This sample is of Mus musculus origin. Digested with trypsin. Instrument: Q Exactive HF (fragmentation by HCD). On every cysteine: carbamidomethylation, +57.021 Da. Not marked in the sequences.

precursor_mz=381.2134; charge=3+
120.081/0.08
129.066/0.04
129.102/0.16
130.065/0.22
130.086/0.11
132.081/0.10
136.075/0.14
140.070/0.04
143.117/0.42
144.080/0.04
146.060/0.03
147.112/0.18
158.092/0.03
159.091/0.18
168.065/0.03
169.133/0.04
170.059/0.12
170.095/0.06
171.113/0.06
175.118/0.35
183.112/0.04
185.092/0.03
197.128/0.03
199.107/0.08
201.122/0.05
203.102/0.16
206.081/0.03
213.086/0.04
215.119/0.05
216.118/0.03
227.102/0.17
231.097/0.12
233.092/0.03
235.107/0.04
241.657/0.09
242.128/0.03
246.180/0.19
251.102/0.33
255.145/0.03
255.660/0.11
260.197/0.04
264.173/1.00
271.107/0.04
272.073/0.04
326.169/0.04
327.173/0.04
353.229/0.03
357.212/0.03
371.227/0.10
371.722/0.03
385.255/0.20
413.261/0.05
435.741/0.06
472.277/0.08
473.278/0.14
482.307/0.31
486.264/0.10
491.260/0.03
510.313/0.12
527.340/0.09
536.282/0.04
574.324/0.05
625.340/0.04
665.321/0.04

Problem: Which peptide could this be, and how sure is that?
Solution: GLTEVDPVRR (prob. 0.99)

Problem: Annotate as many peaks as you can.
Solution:
m/z 264.173: y4++
m/z 143.117: a2+
m/z 175.118: y1+
m/z 510.313: y4-NH3+
m/z 255.660: y4-NH3++
m/z 486.264: y8++
m/z 527.340: y4+
m/z 171.113: b2+
m/z 435.741: y7++
m/z 413.261: y3-NH3+
m/z 625.340: y5-NH3+
m/z 353.229: PVR internal
m/z 158.092: y1-NH3+